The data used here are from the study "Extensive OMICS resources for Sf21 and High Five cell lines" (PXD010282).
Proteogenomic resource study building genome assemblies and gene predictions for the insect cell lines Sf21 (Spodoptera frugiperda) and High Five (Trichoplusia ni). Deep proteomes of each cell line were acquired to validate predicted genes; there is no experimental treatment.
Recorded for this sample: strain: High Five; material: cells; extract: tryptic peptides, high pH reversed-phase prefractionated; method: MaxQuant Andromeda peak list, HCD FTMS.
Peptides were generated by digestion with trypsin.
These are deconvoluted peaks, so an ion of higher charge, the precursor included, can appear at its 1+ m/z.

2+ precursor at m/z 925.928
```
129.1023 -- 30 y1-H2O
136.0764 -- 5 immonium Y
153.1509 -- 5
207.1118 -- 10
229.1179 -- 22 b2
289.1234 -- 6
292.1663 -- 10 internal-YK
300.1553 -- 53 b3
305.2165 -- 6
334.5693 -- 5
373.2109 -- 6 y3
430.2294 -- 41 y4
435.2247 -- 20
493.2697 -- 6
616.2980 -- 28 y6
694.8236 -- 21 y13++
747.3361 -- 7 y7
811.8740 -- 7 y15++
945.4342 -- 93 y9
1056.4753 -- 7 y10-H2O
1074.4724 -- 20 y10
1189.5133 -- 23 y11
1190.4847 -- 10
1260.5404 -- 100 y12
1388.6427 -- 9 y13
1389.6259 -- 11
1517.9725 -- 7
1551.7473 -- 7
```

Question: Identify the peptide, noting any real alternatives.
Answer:
1. LDAYKADEPTMGEGPEK	0.99